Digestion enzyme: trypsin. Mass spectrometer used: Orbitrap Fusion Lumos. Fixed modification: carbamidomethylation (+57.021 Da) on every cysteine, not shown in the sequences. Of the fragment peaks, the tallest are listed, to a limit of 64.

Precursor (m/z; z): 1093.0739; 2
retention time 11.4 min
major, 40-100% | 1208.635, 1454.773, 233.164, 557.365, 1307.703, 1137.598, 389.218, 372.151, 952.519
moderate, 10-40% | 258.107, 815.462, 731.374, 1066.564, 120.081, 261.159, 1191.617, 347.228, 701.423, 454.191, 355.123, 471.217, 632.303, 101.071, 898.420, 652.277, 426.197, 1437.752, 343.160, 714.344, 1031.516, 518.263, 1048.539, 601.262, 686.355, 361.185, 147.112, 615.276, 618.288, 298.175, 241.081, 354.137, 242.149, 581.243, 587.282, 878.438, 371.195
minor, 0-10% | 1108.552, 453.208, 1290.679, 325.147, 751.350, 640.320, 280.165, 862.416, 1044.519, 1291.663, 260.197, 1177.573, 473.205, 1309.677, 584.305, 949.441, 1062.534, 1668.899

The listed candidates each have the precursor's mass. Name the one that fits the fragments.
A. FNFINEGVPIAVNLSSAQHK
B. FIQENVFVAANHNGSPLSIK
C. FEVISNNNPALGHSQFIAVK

The answer is B. Tally of matched b and y ions: 1 for A, 19 for B and 2 for C.

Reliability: near certain
Fragment assignments:
y12+: 1208.635
y14+: 1454.773
a2+: 233.164
y5+: 557.365
y13+: 1307.703
y11+: 1137.598
b3+: 389.218
int(QEN): 372.151
y9+: 952.519
int(QE): 258.107
y8+: 815.462
b6+: 731.374
y10+: 1066.564
imm. F: 120.081
b2+: 261.159
y12-NH3+: 1191.617
y3+: 347.228
y7+: 701.423
int(QENV): 471.217
b5+: 632.303
imm. Q: 101.071
y14-NH3+: 1437.752
int(ENV): 343.160
b6-NH3+: 714.344
b9-NH3+: 1031.516
b4+: 518.263
b9+: 1048.539
int(NVF): 361.185
y1+: 147.112
b5-NH3+: 615.276
int(SPL): 298.175
int(QEN-H2O): 354.137
int(IQ): 242.149
b7+: 878.438
y13-NH3+: 1290.679
int(SPL-H2O): 280.165
y2+: 260.197